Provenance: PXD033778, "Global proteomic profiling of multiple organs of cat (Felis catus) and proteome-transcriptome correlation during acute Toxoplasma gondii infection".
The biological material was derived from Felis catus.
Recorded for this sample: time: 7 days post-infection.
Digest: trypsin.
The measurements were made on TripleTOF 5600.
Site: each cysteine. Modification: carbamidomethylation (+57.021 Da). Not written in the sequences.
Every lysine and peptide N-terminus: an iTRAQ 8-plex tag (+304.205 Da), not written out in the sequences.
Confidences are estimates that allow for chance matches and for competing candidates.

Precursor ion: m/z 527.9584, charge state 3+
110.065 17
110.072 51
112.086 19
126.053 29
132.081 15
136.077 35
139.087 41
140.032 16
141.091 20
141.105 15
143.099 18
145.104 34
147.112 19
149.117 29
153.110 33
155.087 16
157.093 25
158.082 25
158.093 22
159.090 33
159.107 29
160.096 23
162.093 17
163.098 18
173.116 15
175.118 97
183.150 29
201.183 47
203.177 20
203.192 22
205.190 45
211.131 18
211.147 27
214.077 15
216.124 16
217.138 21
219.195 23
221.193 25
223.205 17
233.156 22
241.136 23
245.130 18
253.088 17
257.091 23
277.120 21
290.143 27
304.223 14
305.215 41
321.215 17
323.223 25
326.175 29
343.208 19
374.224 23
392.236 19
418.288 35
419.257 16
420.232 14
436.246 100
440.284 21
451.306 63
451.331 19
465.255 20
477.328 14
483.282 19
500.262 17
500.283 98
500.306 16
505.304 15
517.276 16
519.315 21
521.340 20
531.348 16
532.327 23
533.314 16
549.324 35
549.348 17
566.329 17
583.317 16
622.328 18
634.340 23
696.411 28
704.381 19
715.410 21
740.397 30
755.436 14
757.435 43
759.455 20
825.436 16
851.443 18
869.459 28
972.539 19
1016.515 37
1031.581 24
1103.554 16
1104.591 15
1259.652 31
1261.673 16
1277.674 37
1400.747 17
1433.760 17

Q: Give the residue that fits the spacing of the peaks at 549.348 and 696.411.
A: Observed 147.063, residue mass 147.068, matched to phenylalanine (F).

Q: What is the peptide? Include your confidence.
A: MLFETRPLDR
Est. probability: 99%

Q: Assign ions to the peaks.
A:
* 436.246 = b1
* 500.283 = y4
* 175.118 = y1
* 757.435 = y6
* 305.215 = cleaved tag
* 1016.515 = y8-NH3
* 740.397 = y6-NH3
* 696.411 = b3
* 869.459 = y7-NH3
* 290.143 = y2
* 158.093 = y1-NH3
* 521.340 = a2
* 704.381 = b9(2+)
* 112.086 = immonium R-NH3
* 549.348 = b2
* 517.276 = y8(2+)
* 825.436 = b4

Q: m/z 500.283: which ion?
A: At m/z 500.283: y4, corresponding to the last 4 residues (PLDR), charge 1+.

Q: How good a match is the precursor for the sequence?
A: The calculated m/z comes out at 527.9623, for an error of -7.4 ppm.

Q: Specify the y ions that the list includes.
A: y1, y2, y4, y6 and y8.